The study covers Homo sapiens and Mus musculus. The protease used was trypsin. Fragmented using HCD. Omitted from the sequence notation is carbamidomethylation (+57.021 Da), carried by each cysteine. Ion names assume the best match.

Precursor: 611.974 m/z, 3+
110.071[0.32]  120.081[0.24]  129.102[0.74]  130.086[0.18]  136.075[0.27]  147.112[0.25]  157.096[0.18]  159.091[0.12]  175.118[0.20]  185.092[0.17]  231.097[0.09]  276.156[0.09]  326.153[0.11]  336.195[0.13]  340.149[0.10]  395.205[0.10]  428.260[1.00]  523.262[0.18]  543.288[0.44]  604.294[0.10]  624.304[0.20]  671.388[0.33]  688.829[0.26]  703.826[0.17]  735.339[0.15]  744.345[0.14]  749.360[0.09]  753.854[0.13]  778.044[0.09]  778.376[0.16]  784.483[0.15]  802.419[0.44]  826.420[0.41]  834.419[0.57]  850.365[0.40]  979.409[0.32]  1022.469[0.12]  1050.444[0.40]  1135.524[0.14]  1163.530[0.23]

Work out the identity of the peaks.
y1+ at 175.118; y4+ at 428.260; y5+ at 543.288; y6+ at 671.388; y6++ at 336.195; b5+ at 604.294; b6+ at 735.339; b7+ at 850.365; b8+ at 979.409; b9+ at 1050.444; b10+ at 1163.530; b12++ at 703.826; int(VG-CO) at 129.102; int(VG) at 157.096; imm(F) at 120.081; imm(W) at 159.091

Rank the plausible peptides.
RWGFGMDEALKDPVGR - 99%